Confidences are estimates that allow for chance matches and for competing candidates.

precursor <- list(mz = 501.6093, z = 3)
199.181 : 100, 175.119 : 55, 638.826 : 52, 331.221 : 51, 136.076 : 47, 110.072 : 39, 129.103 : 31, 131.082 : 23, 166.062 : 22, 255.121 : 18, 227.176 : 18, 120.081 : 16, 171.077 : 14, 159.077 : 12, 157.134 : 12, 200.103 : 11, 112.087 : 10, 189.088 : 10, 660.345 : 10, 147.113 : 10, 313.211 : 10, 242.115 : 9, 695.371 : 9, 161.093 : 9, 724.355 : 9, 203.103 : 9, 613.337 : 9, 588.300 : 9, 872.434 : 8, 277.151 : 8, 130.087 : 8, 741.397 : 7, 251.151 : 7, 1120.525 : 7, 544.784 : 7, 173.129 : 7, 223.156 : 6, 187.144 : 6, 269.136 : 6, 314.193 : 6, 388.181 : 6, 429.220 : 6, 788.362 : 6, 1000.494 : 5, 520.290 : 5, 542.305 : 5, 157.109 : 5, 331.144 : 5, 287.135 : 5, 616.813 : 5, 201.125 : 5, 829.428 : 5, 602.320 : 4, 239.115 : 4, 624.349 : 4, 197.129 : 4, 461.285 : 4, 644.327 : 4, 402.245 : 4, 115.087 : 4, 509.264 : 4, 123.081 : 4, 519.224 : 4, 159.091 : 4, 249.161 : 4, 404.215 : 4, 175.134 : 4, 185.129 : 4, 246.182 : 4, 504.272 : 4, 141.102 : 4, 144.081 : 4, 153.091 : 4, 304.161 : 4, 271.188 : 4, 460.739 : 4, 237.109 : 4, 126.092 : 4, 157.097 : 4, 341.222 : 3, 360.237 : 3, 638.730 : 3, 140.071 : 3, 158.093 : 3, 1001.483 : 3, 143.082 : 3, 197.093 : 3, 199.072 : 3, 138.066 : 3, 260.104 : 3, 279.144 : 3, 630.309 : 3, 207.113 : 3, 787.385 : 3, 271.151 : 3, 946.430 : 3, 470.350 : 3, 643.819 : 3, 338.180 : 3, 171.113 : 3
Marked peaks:
m/z 175.119: y1 +R
m/z 331.221: y2 +R
m/z 509.264: y8^2
m/z 544.784: y9^2 +A
m/z 588.300: y10^2 +S
m/z 638.826: y11^2 +T
m/z 695.371: y12^2 +I
m/z 227.176: b2 +II
m/z 157.109: y1-H2O
m/z 158.093: y1-NH3
m/z 313.211: y2-H2O
m/z 314.193: y2-NH3
m/z 429.220: y3-NH3
m/z 542.305: y4-NH3
m/z 613.337: y5-NH3
m/z 741.397: y6-NH3
m/z 872.434: y7-NH3
m/z 1000.494: y8-NH3
m/z 630.309: y11-NH3^2
m/z 199.181: a2
m/z 287.135: internal SAQ
m/z 331.144: internal AQM
m/z 388.181: internal TSAQ
m/z 112.087: imm(R-NH3)
What it could be:
1. IITSAQMQALDRR, 99%
PTMs: none
Chemical formula: C62H111N21O20S
Error: +1.7 ppm
Matched intensity: 42%
Backbone bonds with an ion: 7 of 12
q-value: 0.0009
Source protein: Bifunctional NAD(P)H-hydrate repair enzyme (nnr, A0A0K2GIS6)
Organism: Nitrospira moscoviensis
Neutral mass: 1501.806 Da

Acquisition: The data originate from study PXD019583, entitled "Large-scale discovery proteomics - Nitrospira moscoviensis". The biological material was derived from Nitrospira moscoviensis. The sample: strain: M-1; genome: NZ_CP011801.1; material: cells; medium: NOB mineral salts medium with nitrite; setting: membrane bioreactor, steady state; extract: membrane protein fraction (DDM solubilised). enzyme=trypsin. Recorded on Q Exactive.